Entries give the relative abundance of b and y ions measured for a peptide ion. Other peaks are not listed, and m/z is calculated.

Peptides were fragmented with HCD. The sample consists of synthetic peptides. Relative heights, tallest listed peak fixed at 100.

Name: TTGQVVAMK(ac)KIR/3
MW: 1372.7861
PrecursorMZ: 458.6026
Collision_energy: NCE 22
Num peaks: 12
203.103 17 b2
288.203 1 y2
394.744 2 y6 2+
444.278 8 y7 2+
493.813 9 y8 2+
557.842 4 y9 2+
586.353 100 y10 2+
636.876 21 y11 2+
717.444 2 y5
788.481 4 y6
887.549 3 y7
986.618 2 y8

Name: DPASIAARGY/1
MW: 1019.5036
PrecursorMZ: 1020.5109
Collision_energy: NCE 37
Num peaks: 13
213.087 6 b2
284.124 10 b3
371.156 15 b4
466.241 11 y4
484.240 2 b5
537.278 5 y5
555.277 6 b6
626.314 1 b7
650.362 5 y6
737.394 2 y7
782.416 1 b8
808.431 2 y8
905.484 100 y9

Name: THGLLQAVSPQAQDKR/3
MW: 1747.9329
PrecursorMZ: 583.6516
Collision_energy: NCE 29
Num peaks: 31
175.119 17 y1
239.114 52 b2
296.135 12 b3
303.214 50 y2
325.685 12 b6 2+
361.203 29 b7 2+
373.201 2 y6 2+
409.219 15 b4
410.737 6 b8 2+
418.241 6 y3
421.728 88 y7 2+
454.253 23 b9 2+
465.244 50 y8 2+
514.778 4 y9 2+
522.303 12 b5
546.299 15 y4
550.296 21 y10 2+
614.326 10 y11 2+
617.337 27 y5
650.362 27 b6
670.868 12 y12 2+
721.399 77 b7
727.410 6 y13 2+
745.395 12 y6
755.920 67 y14 2+
820.468 21 b8
842.448 100 y7
907.500 21 b9
929.480 73 y8
1028.548 15 y9
1099.585 10 y10

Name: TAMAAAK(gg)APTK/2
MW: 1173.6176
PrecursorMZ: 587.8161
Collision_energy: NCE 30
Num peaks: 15
147.113 6 y1
173.092 49 b2
304.133 41 b3
345.213 31 y3
375.170 19 b4
400.735 12 y7 2+
416.250 21 y4
436.253 11 y8 2+
446.207 8 b5
501.774 21 y9 2+
658.388 29 y5
729.425 59 y6
800.462 100 y7
871.500 88 y8
1002.540 44 y9

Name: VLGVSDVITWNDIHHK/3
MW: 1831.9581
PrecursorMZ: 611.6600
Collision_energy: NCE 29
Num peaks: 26
147.113 2 y1
213.160 44 b2
270.181 19 b3
284.172 19 y2
369.250 1 b4
421.231 17 y3
475.236 2 y7 2+
525.759 7 y8 2+
534.315 9 y4
571.309 13 b6
582.301 10 y9 2+
631.836 8 y10 2+
649.342 7 y5
670.377 1 b7
689.349 8 y11 2+
732.865 34 y12 2+
763.385 22 y6
782.399 8 y13 2+
810.910 100 y14 2+
867.452 22 y15 2+
949.464 26 y7
1050.512 65 y8
1163.596 36 y9
1262.664 5 y10
1377.691 2 y11
1464.723 2 y12

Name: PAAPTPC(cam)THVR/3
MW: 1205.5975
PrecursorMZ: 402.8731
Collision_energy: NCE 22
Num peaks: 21
169.097 49 b2
175.119 4 y1
206.127 4 y3 2+
240.134 44 b3
256.651 4 y4 2+
274.187 5 y2
337.187 1 b4
385.192 79 y6 2+
411.246 11 y3
435.716 12 y7 2+
438.235 18 b5
467.216 1 b9 2+
484.243 100 y8 2+
512.294 24 y4
519.761 86 y9 2+
535.287 1 b6
555.280 26 y10 2+
672.325 12 y5
769.377 59 y6
870.425 8 y7
967.478 4 y8

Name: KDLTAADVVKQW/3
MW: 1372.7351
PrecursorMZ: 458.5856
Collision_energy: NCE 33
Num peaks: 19
205.097 40 y1
244.129 48 b2
280.663 12 y4 2+
300.671 6 b6 2+
330.197 8 y5 2+
333.156 90 y2
357.213 38 b3
423.229 4 y7 2+
458.261 40 b4
461.251 96 y3
529.298 94 b5
560.319 79 y4
585.330 4 b11 2+
600.335 33 b6
659.388 12 y5
715.362 100 b7
774.414 10 y6
814.430 13 b8
913.499 4 b9

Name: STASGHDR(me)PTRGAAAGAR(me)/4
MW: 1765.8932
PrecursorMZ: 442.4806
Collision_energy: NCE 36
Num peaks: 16
189.087 10 b2
189.135 11 y1
317.193 3 y3
371.220 26 y11 3+
388.230 5 y4
409.562 3 y12 3+
455.248 4 y13 3+
459.267 6 y5
471.267 2 y10 2+
474.255 14 y14 3+
503.266 56 y15 3+
526.945 100 y16 3+
530.305 3 y6
556.326 7 y11 2+
560.628 15 y17 3+
587.326 12 y7

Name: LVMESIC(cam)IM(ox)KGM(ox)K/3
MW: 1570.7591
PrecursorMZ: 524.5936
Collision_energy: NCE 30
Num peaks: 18
147.113 10 y1
213.160 54 b2
294.148 2 y2
351.170 10 y3
450.211 10 y7 2+
479.265 9 y4
506.753 9 y8 2+
550.269 38 y9 2+
614.790 33 y10 2+
626.300 11 y5
639.816 4 b11 2+
680.311 100 y11 2+
729.845 23 y12 2+
739.384 11 y6
899.415 29 y7
1012.499 6 y8
1099.531 11 y9
1228.573 3 y10

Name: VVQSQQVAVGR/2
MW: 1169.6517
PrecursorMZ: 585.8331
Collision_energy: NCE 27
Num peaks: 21
175.119 3 y1
199.144 32 b2
232.140 40 y2
327.203 26 b3
331.209 16 y3
379.219 1 y7 2+
402.246 44 y4
414.235 6 b4
486.765 42 y9 2+
501.314 22 y5
536.299 11 y10 2+
542.293 5 b5
629.373 35 y6
670.352 8 b6
757.432 26 y7
769.420 5 b7
840.457 6 b8
844.464 100 y8
939.526 4 b9
972.522 76 y9
1071.591 3 y10

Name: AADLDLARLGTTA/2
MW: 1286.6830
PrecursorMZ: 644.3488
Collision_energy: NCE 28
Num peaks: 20
143.081 30 b2
191.103 36 y2
258.108 100 b3
292.150 5 y3
349.172 3 y4
371.193 14 b4
462.256 7 y5
486.219 19 b5
599.304 9 b6
618.357 20 y6
670.341 2 b7
689.394 40 y7
802.478 23 y8
826.442 7 b8
917.505 36 y9
939.526 6 b9
996.547 3 b10
1030.589 5 y10
1097.595 2 b11
1145.616 4 y11